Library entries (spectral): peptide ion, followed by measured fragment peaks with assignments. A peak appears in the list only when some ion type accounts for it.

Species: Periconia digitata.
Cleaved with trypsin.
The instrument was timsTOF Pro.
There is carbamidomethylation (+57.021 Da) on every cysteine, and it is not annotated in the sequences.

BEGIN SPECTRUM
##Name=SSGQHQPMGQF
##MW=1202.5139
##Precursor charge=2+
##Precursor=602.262
# m/z	intensidade	atribuição
277.1200	0.10	y2-NH3
334.1340	0.07	y3-NH3
351.1590	0.06	y3
361.6600	0.03	b7++
446.6830	0.02	b9-H2O++
482.2040	0.03	y4
497.2080	0.05	b5
510.7150	0.03	b10-H2O++
511.2060	0.08	b10-NH3++
519.7170	0.17	b10++
579.2570	0.08	y5
593.2480	0.08	prec-H2O++
593.7420	0.22	prec-NH3++
607.2550	0.08	b6-H2O
625.2630	1.00	b6
705.3010	0.02	b7-NH3
707.3050	0.05	y6
722.3090	0.10	b7
825.3610	0.03	a8
844.3740	0.07	y7
853.3590	0.99	b8
892.3710	0.05	b9-H2O
910.3790	0.59	b9
1010.4360	0.05	a10
1021.4080	0.04	b10-NH3
1029.4470	0.06	y9
1038.4320	0.34	b10
END SPECTRUM
Reliability: confident

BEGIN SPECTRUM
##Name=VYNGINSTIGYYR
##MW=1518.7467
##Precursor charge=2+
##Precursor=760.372
# m/z	intensidade	atribuição
263.1350	0.04	b2
377.1750	0.05	b3
434.2020	0.04	b4
530.2640	0.06	b5-NH3
547.2830	0.12	b5
558.2640	0.36	y4
572.2880	0.08	y10++
620.2980	0.04	y11-H2O++
671.3420	0.10	y5
751.3750	0.10	prec-H2O++
751.8650	0.27	prec-NH3++
772.3930	0.29	y6
841.3970	0.08	y7-H2O
859.4270	0.33	y7
956.4470	0.13	y8-NH3
973.4680	1.00	y8
1143.5649	0.25	y10
1257.6121	0.33	y11
1403.6510	0.10	y12-NH3
END SPECTRUM
Reliability: confident